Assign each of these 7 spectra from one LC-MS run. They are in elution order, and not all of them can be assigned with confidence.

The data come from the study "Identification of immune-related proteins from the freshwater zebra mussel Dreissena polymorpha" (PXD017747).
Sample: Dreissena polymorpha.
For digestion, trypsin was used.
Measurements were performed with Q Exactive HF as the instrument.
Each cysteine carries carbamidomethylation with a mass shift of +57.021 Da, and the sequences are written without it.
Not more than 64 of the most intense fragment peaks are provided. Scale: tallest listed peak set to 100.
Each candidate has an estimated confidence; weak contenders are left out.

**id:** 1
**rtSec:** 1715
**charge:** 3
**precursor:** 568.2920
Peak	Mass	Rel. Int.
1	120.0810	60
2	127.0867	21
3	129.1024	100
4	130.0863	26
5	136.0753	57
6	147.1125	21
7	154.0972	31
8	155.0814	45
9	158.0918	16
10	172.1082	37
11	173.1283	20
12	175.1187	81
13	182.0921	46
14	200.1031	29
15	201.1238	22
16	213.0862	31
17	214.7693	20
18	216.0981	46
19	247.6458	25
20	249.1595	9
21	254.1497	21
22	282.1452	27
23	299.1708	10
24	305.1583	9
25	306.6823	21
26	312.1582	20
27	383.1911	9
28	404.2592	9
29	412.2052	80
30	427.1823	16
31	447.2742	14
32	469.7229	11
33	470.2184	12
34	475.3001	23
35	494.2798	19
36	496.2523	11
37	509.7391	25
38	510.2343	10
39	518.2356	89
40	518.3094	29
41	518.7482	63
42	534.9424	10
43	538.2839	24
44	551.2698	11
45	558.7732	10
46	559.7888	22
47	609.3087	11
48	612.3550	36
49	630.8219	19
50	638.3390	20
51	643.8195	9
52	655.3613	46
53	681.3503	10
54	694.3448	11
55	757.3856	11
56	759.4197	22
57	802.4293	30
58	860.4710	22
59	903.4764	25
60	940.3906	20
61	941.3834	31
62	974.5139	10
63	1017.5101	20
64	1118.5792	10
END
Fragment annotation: no ion series assigned
Leading candidate: not identified

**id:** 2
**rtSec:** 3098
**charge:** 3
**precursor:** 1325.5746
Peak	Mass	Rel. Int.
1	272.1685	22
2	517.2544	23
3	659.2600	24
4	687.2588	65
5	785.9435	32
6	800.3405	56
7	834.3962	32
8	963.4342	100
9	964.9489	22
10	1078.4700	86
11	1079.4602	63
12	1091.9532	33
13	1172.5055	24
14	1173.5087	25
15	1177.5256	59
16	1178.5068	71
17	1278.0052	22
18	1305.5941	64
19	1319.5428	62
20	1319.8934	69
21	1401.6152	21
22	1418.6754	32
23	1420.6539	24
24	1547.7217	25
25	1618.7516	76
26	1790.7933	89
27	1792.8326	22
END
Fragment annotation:
y2: 272.1685
y4: 517.2544
a6: 659.2600
b6: 687.2588
b7: 800.3405
y7: 834.3962
y8: 963.4342
y9: 1078.4700
b18++: 1091.9532
b10: 1172.5055
b10 iso1: 1173.5087
y10: 1177.5256
b22++: 1278.0052
y11: 1305.5941
y12: 1418.6754
y13: 1547.7217
y14: 1618.7516
y16: 1790.7933
Leading candidate: AMESMHLKEDKEEDDQEHGDAELQVDESMVNMPR with an M+2 precursor - 90%
Calculated mass: 3971.6918 Da
Bond coverage: 14 of 33
Organism: Dreissena polymorpha

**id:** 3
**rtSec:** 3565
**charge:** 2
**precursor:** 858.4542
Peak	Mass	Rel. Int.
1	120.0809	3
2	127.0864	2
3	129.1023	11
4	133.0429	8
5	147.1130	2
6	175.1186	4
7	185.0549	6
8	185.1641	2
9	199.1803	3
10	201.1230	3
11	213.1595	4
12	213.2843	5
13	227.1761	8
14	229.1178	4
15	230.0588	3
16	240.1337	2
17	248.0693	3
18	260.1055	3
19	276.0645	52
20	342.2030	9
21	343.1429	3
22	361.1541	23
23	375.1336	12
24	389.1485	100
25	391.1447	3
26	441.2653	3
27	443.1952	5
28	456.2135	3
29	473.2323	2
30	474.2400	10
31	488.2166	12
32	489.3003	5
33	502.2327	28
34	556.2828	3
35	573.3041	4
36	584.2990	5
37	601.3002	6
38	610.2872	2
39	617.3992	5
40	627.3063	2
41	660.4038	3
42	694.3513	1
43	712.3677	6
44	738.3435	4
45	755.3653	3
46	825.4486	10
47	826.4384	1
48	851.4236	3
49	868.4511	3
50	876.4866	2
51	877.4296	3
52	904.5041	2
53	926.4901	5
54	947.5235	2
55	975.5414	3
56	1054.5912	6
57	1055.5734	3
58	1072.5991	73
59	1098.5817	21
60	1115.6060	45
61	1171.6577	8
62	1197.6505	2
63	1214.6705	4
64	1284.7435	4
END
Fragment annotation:
y1-H2O: 129.1023
a1: 133.0429
y1: 147.1130
int LV-CO: 185.1641
int IL-CO: 199.1803
int DI-CO: 201.1230
int LV: 213.1595
int IL: 227.1761
int DI: 229.1178
int PAA: 240.1337
a2: 248.0693
b2: 276.0645
int DIL: 342.2030
a3: 361.1541
b3: 389.1485
a4: 474.2400
y4: 489.3003
b4: 502.2327
a5: 573.3041
b5: 601.3002
int PAASEK(+43.01): 627.3063
y5: 660.4038
y7: 876.4866
y8: 947.5235
y10-NH3: 1098.5817
y10: 1115.6060
y11-NH3: 1197.6505
y11: 1214.6705
Leading candidate: CDILVPAASEK(+43.01)QLTK - 85%
Calculated mass: 1714.8924 Da
Bond coverage: 9 of 14
Organism: Dreissena polymorpha

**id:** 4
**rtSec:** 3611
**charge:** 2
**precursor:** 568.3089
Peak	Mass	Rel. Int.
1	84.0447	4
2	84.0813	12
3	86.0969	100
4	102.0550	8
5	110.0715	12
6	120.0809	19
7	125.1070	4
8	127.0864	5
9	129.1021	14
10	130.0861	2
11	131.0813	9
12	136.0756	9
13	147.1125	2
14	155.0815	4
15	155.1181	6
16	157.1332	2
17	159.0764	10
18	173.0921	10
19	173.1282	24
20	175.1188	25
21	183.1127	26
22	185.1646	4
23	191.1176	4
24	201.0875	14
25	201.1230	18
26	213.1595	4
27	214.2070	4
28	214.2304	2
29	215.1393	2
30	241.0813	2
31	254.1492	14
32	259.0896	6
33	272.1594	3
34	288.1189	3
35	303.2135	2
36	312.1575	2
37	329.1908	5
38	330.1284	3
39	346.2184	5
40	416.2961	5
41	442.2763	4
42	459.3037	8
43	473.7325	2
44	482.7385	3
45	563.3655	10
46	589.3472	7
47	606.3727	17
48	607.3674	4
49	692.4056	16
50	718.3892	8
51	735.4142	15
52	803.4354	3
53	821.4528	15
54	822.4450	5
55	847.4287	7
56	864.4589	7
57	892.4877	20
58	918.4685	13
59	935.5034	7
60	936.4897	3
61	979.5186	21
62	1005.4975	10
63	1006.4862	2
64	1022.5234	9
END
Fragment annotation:
Imm-E-H2O: 84.0447
Imm-L/I: 86.0969
Imm-E: 102.0550
Imm-F: 120.0809
int SA-CO: 131.0813
int SA: 159.0764
int AE-CO: 173.0921
a2: 173.1282
y1: 175.1188
b2-H2O: 183.1127
int AE: 201.0875
b2: 201.1230
b3-H2O: 254.1492
b3: 272.1594
int SAE: 288.1189
y2-NH3: 329.1908
int AEE: 330.1284
y2: 346.2184
y3-NH3: 442.2763
y3: 459.3037
y4-NH3: 589.3472
y4: 606.3727
y5-NH3: 718.3892
y5: 735.4142
y6-NH3: 847.4287
y6: 864.4589
y7-NH3: 918.4685
y7: 935.5034
y8-NH3: 1005.4975
y8: 1022.5234
Leading candidate: LSAEEFLK(+43.01)R - 90%
Calculated mass: 1134.6033 Da
Bond coverage: 8 of 8
Organism: Dreissena polymorpha

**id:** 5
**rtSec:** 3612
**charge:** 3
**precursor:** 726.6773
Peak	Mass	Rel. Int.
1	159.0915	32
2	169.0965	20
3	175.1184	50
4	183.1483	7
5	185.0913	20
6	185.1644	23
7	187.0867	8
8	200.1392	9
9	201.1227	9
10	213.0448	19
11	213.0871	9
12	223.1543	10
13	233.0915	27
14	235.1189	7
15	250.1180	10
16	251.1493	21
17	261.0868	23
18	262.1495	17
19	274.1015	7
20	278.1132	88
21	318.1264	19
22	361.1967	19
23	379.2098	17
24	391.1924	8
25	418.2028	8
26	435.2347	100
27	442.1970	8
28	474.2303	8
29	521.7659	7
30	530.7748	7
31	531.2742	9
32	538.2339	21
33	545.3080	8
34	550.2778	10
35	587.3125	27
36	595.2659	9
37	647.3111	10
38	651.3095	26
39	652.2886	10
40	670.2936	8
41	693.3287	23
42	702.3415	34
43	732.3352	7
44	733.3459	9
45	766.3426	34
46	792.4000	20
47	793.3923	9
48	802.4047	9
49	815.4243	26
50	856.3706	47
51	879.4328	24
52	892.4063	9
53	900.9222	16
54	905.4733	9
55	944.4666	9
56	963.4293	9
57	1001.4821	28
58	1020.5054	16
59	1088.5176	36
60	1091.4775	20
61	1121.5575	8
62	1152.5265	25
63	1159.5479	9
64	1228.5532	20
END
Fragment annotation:
y1: 175.1184
a2: 250.1180
b2-NH3: 261.0868
b2: 278.1132
int IHQ: 379.2098
y3-NH3: 418.2028
y3: 435.2347
b4: 474.2303
y5: 647.3111
y7: 892.4063
y16++: 900.9222
y8: 963.4293
y9: 1091.4775
y10: 1228.5532
Leading candidate: YNVPTGFGIHQAMNPDPYR with an M+1 precursor - 99%
Calculated mass: 2176.0160 Da
Bond coverage: 10 of 18
Organism: Dreissena polymorpha

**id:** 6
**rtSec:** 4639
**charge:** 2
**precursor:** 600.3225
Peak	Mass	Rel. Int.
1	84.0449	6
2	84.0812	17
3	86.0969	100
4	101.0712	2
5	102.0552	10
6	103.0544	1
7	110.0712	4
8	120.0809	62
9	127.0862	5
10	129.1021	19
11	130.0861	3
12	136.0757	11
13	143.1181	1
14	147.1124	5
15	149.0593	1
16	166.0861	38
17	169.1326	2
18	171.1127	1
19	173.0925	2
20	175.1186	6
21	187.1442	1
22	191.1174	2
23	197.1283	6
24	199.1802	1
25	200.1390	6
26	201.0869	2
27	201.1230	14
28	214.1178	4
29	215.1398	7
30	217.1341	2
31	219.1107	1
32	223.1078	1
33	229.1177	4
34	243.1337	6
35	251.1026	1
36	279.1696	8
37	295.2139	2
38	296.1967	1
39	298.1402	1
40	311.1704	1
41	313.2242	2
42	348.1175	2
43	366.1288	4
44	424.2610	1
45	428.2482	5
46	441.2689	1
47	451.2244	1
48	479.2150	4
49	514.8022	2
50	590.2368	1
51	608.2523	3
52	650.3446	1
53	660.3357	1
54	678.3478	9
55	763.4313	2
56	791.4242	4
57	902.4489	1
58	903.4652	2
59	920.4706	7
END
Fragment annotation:
Imm-E-H2O: 84.0449
Imm-K-NH3: 84.0812
Imm-L/I: 86.0969
Imm-E: 102.0552
Imm-F: 120.0809
Imm-Y: 136.0757
y1: 166.0861
b2: 200.1390
int ID-CO: 201.1230
int IE-CO: 215.1398
int SY-CO: 223.1078
int ID: 229.1177
int IE: 243.1337
int SY: 251.1026
y2: 279.1696
b3-H2O: 295.2139
b3-NH3: 296.1967
b3: 313.2242
int DSY-H2O: 348.1175
int DSY: 366.1288
b4: 428.2482
int IDSY: 479.2150
b6-H2O: 660.3357
b6: 678.3478
a7: 763.4313
b7: 791.4242
b8-H2O: 902.4489
b8: 920.4706
Leading candidate: AKIDSYIEIF with an M+1 precursor - 99%
Calculated mass: 1197.6281 Da
Bond coverage: 7 of 9
Organism: Dreissena polymorpha

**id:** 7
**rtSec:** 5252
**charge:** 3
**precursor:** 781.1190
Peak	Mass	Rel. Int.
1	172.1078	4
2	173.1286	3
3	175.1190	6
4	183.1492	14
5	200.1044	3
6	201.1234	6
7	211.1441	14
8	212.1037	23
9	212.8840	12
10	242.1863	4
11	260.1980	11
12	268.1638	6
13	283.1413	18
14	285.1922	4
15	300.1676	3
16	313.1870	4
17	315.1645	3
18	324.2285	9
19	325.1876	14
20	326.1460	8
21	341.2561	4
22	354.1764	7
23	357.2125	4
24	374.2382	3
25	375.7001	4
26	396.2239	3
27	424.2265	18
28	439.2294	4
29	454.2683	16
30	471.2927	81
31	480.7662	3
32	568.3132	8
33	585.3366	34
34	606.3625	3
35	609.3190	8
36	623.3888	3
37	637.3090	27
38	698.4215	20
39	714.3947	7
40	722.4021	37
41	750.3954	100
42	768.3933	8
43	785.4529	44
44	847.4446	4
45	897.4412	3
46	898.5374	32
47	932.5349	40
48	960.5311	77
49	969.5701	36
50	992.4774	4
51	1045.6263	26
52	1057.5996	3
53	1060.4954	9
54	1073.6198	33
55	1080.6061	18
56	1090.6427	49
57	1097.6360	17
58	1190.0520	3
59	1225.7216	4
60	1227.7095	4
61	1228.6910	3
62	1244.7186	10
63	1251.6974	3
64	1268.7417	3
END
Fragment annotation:
int QA-CO: 172.1078
int LS-CO: 173.1286
int IP-CO: 183.1492
int QA: 200.1044
int LS: 201.1234
int IP: 211.1441
int NP: 212.1037
y2-H2O: 242.1863
y2: 260.1980
int IK(+43.01): 285.1922
int K(+43.01)Q: 300.1676
int QAL: 313.1870
int SIN: 315.1645
int IPI: 324.2285
int INP: 325.1876
b3-NH3: 326.1460
y3-NH3: 357.2125
y3: 374.2382
b6++: 375.7001
b7++: 424.2265
int INPN: 439.2294
y4-NH3: 454.2683
y4: 471.2927
b8++: 480.7662
y5-NH3: 568.3132
y5: 585.3366
a5: 609.3190
int PIIK(+43.01)Q: 623.3888
b5: 637.3090
y6: 698.4215
b12++: 722.4021
b6: 750.3954
y7: 785.4529
b7: 847.4446
y8: 898.5374
a8: 932.5349
b8: 960.5311
y9: 969.5701
a9: 1045.6263
b9: 1073.6198
y10-NH3: 1080.6061
y10: 1097.6360
b10: 1244.7186
y11-NH3: 1251.6974
y11: 1268.7417
Leading candidate: DRAFFIPIIK(+43.01)QALSINPNLK - 90%
Calculated mass: 2340.3318 Da
Bond coverage: 14 of 19
Organism: Dreissena polymorpha